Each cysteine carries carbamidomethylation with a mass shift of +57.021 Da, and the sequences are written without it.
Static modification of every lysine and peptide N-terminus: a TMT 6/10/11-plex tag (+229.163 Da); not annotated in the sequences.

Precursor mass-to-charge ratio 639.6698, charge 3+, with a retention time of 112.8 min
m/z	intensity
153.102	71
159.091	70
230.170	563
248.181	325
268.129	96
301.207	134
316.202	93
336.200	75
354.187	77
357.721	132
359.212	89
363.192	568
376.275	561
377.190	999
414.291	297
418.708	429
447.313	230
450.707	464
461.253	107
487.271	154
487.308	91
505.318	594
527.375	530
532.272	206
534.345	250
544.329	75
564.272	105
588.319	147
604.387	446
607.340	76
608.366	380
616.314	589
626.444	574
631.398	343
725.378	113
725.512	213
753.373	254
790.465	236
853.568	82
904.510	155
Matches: {"EQEHM(ox)INWVEK": "99%"}
Formula: C79[13C]8H135N19[15N]2O25S
Theoretical neutral mass: 1915.9868 Da
Error: +0.4 ppm
Bonds covered: 10 of 10
Source protein: ATP synthase peripheral stalk subunit b, mitochondrial (ATP5PB, P24539)
Position in protein: 211-221
Taxon: Homo sapiens
Identified fragments: imm W at 159.091 | cleaved tag at 230.170 | b1 at 359.212 | y1 at 376.275 | b4++ at 377.190 | b5++ at 450.707 | b2 at 487.271 | y2-H2O at 487.308 | y2 at 505.318 | b7++ at 564.272 | a3 at 588.319 | y3 at 604.387 | b3 at 616.314 | a4 at 725.378 | b4 at 753.373 | y4 at 790.465 | y5 at 904.510

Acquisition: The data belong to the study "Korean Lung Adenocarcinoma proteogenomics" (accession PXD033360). The sample was prepared from Homo sapiens. Recorded for this sample: material: lung tissue; clinical group: never-smoker lung adenocarcinoma without EGFR or ALK alteration; extract: tryptic peptides, high-pH reversed-phase fraction, global proteome; fraction: 2. Protein cleavage by trypsin. Acquisition details: instrument Q Exactive, fragmentation HCD.